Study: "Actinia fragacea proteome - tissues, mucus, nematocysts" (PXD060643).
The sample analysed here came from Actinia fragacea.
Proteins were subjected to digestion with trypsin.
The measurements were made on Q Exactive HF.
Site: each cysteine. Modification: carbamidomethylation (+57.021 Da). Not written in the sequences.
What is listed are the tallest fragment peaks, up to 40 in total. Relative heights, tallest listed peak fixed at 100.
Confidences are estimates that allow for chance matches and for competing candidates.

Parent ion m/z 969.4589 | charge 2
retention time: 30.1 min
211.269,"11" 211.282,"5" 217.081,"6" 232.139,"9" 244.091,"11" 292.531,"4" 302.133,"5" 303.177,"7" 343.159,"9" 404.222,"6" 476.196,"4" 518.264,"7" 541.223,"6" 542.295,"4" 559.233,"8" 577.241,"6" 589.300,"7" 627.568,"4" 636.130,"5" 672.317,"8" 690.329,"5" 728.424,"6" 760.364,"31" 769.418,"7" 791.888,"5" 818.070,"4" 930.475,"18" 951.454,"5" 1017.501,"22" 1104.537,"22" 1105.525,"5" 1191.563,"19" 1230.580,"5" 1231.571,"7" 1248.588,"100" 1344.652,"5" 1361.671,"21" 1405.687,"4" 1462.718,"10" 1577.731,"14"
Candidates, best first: {"SSSVDTIGSSSGIGNANTAGR": 0.99}
Formula: C75H128N26O34
Calculated monoisotopic mass: 1936.9086 Da
Precursor mass error: -2.8 ppm
Cleavages seen: 14 of 20
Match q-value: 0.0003
Protein: Myocyte-specific enhancer factor 2C-like (LOC116289149, A0A6P8HH47)
Position in protein: 168-188
Observed mass: 1936.903 Da
Ion assignments: 232.139 = y2 | 303.177 = y3 | 404.222 = y4 | 518.264 = y5 | 589.300 = y6 | 760.364 = y8 | 930.475 = y10 | 1017.501 = y11 | 1104.537 = y12 | 1191.563 = y13 | 1248.588 = y14 | 1361.671 = y15 | 1462.718 = y16 | 1577.731 = y17 | 476.196 = b5 | 577.241 = b6 | 690.329 = b7 | 1230.580 = y14-H2O | 1231.571 = y14-NH3 | 1344.652 = y15-NH3 | 244.091 = b3-H2O | 343.159 = b4-H2O | 559.233 = b6-H2O | 672.317 = b7-H2O | 217.081 = int DT | 302.133 = int SVD